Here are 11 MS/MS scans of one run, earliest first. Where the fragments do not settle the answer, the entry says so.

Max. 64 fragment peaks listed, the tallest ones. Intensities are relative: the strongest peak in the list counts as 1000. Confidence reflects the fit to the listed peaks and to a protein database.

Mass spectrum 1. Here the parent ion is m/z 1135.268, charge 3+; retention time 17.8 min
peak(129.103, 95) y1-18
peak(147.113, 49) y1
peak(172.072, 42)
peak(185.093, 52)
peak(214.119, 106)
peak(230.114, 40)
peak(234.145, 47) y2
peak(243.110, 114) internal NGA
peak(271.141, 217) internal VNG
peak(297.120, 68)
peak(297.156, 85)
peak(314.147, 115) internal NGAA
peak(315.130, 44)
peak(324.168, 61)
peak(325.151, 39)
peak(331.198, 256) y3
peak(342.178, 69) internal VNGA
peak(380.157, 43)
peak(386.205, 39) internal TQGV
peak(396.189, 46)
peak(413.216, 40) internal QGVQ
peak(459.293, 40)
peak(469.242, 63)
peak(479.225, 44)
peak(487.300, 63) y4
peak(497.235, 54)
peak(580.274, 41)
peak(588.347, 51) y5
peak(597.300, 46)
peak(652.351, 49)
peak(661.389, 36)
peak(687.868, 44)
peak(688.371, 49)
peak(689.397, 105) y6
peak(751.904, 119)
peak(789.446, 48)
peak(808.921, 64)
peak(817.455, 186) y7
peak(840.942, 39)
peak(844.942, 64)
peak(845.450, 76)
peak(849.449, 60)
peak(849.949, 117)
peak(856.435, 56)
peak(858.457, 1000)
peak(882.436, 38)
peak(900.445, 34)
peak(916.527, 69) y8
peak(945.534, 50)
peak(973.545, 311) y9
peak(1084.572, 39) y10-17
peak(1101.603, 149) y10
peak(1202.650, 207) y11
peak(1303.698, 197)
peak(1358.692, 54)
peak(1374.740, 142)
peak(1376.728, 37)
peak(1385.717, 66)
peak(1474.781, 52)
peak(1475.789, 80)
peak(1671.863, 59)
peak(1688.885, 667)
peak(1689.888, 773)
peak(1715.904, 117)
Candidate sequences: {"LISDFSPSDLTVSWKVNGAAITQGVQTTRPSK": "90%"}
PTMs: none | Elemental formula: C150H243N41O49 | Theoretical neutral mass: 3402.7783 Da | Share of listed intensity explained: 30% | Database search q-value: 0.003 | From protein: Immmunoglobulin lambda light chain variable region (IGL, A0A0A1E487) | Protein positions: 160-191 | Specificity: one end was not made by the enzyme

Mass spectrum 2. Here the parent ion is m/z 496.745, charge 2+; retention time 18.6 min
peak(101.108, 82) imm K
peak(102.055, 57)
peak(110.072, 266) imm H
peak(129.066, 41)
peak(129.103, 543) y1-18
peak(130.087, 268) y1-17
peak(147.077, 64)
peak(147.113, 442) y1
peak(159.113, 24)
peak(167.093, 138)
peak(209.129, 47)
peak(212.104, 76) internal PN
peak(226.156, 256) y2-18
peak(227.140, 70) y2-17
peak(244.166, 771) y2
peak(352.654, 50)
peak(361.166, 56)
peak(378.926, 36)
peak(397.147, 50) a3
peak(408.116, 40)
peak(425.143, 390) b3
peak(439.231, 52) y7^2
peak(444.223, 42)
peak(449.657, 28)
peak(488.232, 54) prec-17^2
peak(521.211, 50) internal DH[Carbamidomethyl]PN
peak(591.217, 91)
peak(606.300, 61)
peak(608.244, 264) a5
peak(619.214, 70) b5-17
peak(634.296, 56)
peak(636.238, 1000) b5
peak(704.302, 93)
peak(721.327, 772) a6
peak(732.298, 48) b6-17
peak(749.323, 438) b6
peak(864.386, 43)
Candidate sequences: {"DDH[Carbamidomethyl]PNLPK": "45%", "[Carbamidomethyl]-DDHPNLPK": "15%", "DD[Carbamidomethyl]HPNLPK": "10%"}
The doubt is over which residue is modified.

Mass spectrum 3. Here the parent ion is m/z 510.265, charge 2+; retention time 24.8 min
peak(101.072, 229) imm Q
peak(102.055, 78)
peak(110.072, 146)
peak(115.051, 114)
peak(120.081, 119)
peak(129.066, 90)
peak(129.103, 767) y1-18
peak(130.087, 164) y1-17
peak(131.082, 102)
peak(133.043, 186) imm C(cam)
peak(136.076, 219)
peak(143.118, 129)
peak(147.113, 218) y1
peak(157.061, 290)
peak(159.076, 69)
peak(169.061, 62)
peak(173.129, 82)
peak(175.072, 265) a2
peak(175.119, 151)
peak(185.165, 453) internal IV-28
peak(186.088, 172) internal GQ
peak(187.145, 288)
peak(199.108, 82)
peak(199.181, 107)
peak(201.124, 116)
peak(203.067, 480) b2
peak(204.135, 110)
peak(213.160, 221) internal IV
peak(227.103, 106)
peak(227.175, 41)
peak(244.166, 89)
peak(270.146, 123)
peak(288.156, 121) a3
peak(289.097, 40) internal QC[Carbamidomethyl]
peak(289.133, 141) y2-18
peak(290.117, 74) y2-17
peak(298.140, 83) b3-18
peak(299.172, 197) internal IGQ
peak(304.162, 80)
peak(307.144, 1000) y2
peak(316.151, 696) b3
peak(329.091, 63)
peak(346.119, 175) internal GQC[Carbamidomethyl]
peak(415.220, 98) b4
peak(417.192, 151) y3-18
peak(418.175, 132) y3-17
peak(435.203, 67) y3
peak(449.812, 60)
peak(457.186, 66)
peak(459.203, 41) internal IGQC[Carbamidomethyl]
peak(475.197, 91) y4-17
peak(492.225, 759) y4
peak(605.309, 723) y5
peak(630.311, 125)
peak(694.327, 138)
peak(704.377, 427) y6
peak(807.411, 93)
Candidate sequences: {"SDIVIGQC[Carbamidomethyl]K": "99%"}
PTMs: carbamidomethylation on C8 | Elemental formula: C42H74N12O15S | Theoretical neutral mass: 1018.5117 Da | Share of listed intensity explained: 71% | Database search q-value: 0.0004 | From protein: Histidine-rich glycoprotein (hrg, A0A915VF08) | Protein positions: 101-109 | Specificity: one end was not made by the enzyme

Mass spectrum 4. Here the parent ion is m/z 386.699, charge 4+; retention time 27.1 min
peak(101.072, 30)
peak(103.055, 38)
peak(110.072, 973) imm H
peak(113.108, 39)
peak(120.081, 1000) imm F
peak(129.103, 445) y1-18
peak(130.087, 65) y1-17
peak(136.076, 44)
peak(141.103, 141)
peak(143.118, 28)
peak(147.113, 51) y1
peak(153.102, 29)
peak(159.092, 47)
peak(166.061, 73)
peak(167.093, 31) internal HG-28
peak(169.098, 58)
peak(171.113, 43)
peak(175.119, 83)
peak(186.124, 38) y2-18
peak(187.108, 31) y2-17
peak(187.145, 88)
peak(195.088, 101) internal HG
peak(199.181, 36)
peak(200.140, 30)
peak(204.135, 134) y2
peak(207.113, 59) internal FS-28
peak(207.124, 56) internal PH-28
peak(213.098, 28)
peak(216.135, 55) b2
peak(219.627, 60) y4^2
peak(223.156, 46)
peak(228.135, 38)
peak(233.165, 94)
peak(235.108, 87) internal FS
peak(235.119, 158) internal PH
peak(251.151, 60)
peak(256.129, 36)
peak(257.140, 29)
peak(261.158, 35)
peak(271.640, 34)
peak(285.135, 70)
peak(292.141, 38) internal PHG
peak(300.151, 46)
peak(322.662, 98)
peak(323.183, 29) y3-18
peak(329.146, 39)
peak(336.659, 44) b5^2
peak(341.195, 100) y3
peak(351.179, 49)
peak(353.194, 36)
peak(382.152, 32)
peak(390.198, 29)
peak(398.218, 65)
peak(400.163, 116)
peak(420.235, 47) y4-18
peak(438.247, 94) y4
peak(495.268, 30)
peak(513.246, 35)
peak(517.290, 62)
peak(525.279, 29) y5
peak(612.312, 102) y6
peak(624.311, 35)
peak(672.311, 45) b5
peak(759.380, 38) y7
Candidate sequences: {"SKDFH[Carbamidomethyl]LFSSPHGK": "35%", "[Carbamidomethyl]-SKDFHLFSSPHGK": "25%", "SKD[Carbamidomethyl]FHLFSSPHGK": "10%"}
The doubt is over which residue is modified.

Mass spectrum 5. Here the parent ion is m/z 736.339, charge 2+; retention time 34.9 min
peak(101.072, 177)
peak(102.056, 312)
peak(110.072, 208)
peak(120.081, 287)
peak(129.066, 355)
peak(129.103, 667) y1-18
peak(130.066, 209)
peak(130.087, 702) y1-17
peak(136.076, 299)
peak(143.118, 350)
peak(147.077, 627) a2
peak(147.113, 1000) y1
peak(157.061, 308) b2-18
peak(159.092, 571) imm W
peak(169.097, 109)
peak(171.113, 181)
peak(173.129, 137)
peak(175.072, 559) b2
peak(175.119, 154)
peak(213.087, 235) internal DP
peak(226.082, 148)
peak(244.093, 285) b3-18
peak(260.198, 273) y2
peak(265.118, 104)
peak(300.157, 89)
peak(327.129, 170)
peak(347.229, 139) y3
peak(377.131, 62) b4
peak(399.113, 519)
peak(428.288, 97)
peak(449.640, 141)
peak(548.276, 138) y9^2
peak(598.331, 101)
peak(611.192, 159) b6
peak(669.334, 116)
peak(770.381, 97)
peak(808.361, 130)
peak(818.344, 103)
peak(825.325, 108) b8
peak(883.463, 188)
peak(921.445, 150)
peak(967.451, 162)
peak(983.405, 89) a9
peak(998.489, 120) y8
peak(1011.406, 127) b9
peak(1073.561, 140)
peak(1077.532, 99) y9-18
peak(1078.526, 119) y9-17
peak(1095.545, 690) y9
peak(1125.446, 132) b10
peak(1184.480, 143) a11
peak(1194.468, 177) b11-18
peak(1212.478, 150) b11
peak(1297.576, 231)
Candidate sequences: {"SSSDPDLTWNSLK plus a sodium ion in place of a proton (+21.982 Da), site not determined": "90%"}

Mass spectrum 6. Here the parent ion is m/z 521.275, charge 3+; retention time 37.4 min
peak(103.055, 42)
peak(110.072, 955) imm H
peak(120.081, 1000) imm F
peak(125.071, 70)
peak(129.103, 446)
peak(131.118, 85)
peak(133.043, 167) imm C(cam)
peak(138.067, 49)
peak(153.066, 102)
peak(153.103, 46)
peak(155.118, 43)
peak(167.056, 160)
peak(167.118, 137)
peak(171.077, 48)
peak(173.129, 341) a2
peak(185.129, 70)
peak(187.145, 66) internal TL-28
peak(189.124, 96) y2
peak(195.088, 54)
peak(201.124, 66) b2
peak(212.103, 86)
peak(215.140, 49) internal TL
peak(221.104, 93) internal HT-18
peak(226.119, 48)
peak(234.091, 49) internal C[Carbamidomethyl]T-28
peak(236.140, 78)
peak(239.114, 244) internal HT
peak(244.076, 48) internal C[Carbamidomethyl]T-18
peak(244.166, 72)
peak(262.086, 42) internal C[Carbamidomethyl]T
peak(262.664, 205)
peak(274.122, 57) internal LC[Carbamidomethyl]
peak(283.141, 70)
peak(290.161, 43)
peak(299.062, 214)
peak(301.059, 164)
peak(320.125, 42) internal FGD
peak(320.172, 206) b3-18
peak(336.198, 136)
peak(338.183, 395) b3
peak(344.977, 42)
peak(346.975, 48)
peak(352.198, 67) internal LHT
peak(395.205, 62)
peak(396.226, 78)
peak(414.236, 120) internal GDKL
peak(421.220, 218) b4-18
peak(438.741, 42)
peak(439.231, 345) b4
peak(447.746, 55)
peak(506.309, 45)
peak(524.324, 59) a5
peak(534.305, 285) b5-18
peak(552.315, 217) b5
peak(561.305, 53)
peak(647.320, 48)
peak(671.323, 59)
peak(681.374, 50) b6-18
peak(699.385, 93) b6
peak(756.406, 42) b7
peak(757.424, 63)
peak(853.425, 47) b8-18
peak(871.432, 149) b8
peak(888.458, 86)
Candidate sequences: {"SLHTLFGDKLC[Carbamidomethyl]TVA": "99%"}
PTMs: carbamidomethylation on C11 | Elemental formula: C69H112N18O21S | Theoretical neutral mass: 1560.7970 Da | Share of listed intensity explained: 64% | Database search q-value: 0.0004 | Specificity: one end was not made by the enzyme

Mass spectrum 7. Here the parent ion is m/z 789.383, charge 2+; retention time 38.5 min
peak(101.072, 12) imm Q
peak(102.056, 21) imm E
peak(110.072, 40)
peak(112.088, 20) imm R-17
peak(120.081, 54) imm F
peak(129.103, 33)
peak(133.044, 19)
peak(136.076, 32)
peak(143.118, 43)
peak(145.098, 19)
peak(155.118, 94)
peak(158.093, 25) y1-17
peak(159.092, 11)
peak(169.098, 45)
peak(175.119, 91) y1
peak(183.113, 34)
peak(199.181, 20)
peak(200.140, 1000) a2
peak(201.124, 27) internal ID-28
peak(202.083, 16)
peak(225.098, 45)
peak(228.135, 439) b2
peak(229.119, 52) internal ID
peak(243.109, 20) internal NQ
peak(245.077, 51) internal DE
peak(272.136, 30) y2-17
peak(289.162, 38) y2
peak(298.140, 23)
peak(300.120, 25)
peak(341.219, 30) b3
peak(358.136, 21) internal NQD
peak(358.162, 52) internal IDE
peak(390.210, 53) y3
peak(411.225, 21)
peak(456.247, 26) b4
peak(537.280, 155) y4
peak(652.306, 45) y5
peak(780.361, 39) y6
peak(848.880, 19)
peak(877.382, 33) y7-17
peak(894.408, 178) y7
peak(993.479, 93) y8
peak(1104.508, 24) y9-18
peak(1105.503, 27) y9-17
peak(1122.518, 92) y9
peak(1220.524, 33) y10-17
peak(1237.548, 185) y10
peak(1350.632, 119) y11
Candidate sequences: {"[Carbamidomethyl]-GLIDEVNQDFTNR": "70%"}

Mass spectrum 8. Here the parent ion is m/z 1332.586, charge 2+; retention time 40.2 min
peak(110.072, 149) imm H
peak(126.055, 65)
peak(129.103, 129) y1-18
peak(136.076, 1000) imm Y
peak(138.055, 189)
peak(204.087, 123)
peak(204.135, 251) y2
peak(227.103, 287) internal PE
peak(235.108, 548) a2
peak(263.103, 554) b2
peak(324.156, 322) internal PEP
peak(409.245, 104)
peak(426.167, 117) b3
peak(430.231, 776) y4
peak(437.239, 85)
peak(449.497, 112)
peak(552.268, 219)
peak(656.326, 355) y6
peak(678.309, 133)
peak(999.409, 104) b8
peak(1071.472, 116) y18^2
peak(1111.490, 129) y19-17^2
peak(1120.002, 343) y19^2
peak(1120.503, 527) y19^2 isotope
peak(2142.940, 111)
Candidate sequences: {"DFYPPEIDVEWQSNEHPEPEGK plus a sodium ion in place of a proton (+21.982 Da), site not determined": "40%"}

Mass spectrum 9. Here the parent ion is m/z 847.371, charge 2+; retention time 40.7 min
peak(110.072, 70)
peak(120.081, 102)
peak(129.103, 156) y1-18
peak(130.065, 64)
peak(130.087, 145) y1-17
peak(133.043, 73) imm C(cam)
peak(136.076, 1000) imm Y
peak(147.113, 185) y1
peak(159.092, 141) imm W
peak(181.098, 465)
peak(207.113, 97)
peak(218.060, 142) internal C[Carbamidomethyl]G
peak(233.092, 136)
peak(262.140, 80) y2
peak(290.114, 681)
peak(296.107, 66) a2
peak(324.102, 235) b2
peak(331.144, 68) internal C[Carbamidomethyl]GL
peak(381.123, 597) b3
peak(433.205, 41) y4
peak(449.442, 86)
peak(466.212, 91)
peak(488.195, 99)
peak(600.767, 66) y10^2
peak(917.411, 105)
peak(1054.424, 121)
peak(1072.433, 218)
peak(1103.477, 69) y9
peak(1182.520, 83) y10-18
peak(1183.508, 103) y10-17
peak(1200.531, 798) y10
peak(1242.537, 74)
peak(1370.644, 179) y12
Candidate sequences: {"YC[Carbamidomethyl]GLPGEYWLGNDK, carrying a sodium ion in place of a proton (+21.982 Da) at an undetermined site": "90%"}
From protein: Fibrinogen beta chain (FGB, F6PH38) | Protein positions: 319-332

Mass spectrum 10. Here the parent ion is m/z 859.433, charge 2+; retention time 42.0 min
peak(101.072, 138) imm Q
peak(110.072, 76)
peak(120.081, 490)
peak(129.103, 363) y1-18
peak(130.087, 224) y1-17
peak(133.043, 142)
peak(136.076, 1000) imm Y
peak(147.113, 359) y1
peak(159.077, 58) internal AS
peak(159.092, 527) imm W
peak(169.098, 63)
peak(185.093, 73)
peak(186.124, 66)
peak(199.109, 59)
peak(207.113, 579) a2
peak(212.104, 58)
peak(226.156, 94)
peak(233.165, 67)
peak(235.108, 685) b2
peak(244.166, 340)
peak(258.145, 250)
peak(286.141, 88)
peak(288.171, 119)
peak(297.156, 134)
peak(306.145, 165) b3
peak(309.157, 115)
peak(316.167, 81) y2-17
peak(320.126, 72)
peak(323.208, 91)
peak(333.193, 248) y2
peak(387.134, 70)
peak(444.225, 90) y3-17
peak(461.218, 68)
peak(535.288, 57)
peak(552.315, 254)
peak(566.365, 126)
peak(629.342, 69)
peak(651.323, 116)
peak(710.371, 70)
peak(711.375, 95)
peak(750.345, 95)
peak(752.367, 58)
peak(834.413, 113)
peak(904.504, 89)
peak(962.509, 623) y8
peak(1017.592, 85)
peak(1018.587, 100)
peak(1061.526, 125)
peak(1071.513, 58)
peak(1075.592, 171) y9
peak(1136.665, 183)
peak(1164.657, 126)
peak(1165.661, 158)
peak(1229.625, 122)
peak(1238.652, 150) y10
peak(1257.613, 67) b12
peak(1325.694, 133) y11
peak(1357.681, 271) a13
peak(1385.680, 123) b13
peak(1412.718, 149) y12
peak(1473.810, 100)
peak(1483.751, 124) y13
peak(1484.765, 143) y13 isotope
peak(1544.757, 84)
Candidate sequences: {"YAASSYLSLTP[Oxidation]SQWK": "35%"}

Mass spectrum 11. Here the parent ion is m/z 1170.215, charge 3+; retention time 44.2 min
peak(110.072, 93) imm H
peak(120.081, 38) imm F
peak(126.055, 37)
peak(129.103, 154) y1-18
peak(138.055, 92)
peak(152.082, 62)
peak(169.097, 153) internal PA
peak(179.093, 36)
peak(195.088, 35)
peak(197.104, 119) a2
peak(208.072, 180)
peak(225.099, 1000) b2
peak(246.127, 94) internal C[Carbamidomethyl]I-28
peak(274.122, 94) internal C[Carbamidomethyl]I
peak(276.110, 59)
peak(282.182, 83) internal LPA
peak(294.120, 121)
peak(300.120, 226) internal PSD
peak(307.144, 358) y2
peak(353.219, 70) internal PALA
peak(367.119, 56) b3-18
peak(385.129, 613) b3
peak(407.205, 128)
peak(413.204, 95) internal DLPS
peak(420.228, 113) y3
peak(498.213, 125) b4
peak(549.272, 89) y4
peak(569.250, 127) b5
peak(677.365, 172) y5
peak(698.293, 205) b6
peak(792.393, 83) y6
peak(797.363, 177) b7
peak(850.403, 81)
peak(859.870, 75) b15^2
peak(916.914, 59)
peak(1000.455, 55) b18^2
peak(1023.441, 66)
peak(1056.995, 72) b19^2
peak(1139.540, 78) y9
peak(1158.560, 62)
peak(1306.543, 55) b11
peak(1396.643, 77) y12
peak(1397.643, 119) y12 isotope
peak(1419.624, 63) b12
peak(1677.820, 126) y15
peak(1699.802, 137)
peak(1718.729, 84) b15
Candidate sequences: {"SHC[Carbamidomethyl]IAEVKEDDLPSDLPALAADFAEDKEIC[Carbamidomethyl]K with a sodium ion in place of a proton (+21.982 Da); the site is not settled": "90%"}
From protein: Albumin (ALB, P35747) | Protein positions: 310-340

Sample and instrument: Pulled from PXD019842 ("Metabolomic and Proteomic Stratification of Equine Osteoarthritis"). Material from Equus caballus was analysed. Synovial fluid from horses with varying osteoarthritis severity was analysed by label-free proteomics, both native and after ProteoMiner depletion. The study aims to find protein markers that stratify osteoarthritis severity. Sample details: material: synovial fluid; extract: native (no depletion). Proteins were proteolysed with trypsin. Data were collected on Q Exactive.